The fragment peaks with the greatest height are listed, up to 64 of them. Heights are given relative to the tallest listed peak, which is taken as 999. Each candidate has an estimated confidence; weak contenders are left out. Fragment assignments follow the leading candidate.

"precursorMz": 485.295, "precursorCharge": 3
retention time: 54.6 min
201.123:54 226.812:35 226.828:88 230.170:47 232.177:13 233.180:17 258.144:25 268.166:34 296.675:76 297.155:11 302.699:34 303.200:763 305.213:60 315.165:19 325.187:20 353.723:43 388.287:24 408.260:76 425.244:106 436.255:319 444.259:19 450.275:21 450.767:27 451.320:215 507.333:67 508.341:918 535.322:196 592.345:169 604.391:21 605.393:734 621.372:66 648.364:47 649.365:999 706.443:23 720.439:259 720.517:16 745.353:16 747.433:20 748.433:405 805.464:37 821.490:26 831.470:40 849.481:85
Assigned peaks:
  451.320 y1
  508.341 y2
  605.393 y3
  303.200 y3^2
  706.443 y4
  353.723 y4^2
  436.255 b1
  535.322 b2
  592.345 b3
  649.365 b4
  748.433 b5
  849.481 b6
  831.470 b6-H2O
  408.260 a1
  507.333 a2
  621.372 a4
  720.439 a5
  821.490 a6
  201.123 int VT
  258.144 int GVT
  315.165 int GGVT
  305.213 whole tag
Suggested sequence: [TMTpro]-MVGGVTPGK[TMTpro]
Estimated probability: 99%
Modified residues: a TMTpro tag on the N-terminus and a TMTpro tag on K9; Molecular formula: C52[13C]14H114N12[15N]4O17S; Calculated monoisotopic mass: 1452.8620 Da; Matched intensity: 88%; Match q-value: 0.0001; Taxon: Bdellovibrio bacteriovorus; Measured neutral mass: 1452.863 Da

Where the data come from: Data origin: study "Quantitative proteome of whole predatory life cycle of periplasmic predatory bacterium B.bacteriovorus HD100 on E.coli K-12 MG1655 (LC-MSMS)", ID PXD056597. The sample derives from Bdellovibrio bacteriovorus HD100. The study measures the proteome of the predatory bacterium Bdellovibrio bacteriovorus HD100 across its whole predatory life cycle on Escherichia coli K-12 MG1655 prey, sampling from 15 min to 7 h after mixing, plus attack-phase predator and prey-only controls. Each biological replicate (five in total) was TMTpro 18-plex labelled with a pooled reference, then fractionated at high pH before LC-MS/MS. Recorded for this sample: strain: HD100 and K-12 MG1655; material: cell pellet; genotype: wild type; medium: Ca/HEPES buffer. Protease for the digest: trypsin. Source instrument: Orbitrap Fusion Lumos.